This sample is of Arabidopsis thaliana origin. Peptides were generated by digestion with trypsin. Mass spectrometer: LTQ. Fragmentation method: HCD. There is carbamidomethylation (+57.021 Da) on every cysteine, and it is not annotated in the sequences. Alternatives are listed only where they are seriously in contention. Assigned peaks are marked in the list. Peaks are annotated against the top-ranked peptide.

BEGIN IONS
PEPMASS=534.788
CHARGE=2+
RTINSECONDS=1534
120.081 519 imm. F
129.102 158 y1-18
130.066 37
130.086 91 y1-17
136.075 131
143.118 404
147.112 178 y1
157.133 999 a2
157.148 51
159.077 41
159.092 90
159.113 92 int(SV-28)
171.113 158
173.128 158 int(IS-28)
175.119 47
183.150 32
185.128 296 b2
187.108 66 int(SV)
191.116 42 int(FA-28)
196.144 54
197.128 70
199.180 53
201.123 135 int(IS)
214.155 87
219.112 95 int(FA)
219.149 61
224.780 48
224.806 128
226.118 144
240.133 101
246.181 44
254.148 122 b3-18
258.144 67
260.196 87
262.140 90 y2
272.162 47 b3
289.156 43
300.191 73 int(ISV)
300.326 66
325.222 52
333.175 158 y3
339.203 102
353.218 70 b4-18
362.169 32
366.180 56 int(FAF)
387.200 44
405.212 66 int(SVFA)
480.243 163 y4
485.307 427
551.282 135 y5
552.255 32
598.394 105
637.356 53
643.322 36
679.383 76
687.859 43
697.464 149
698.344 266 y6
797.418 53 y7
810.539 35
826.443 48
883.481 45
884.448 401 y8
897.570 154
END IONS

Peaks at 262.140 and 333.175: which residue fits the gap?
Here the gap is 71.035, a match for alanine (A) with its residue mass of 71.037.

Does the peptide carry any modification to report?
No, none to report.

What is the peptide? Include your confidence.
AISVFAFADK (confidence 0.99)
Probably co-isolated: AVSLVLPQLK (2+), giving 171.113 -> b2, 258.144 -> b3, 260.196 -> y2, 485.307 -> y4, 598.394 -> y5, 810.539 -> y7, 897.570 -> y8